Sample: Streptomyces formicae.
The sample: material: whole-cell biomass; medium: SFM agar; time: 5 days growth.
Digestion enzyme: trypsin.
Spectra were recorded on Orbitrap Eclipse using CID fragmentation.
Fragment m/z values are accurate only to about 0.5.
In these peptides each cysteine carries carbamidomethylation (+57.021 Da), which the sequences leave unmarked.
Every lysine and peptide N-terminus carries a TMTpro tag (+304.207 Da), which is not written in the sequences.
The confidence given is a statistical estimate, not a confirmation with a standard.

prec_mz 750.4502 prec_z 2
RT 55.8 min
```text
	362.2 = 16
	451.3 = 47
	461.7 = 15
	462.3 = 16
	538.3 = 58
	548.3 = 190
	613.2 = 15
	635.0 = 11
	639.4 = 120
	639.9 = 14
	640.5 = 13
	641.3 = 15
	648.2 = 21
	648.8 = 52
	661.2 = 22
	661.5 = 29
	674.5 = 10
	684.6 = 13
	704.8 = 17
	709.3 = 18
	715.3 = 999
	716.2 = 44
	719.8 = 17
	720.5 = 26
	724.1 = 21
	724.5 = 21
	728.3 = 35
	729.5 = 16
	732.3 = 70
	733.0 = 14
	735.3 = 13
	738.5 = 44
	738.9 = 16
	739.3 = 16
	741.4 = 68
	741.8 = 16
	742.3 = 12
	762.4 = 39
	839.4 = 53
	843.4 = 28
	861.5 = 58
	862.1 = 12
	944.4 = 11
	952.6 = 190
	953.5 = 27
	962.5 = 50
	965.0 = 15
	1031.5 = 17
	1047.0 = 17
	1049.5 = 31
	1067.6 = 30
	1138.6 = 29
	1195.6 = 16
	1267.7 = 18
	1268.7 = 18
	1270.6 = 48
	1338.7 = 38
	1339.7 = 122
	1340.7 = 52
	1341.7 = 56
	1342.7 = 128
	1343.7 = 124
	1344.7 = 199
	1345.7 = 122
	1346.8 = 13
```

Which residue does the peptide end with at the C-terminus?
K, lysine.

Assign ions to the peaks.
* 548.3 = b(3)
* 952.6 = y(6)
* 639.4 = y(3)
* 741.4 = prec-H2O(2+)
* 538.3 = y(2)
* 861.5 = b(6)
* 839.4 = y(5)
* 962.5 = b(7)
* 451.3 = y(1)
* 738.5 = y(4)
* 762.4 = b(5)
* 1049.5 = b(8)
* 1067.6 = y(7)
* 1138.6 = y(8)
* 843.4 = b(6)-H2O
* 953.5 = y(6) iso1
* 720.5 = y(4)-H2O
* 661.2 = b(4)

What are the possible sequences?
1. GADLTVTSK: near certain, 99%

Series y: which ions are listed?
y1, y2, y3, y4, y5, y6, y7 and y8.

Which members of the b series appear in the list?
b3, b4, b5, b6, b7 and b8.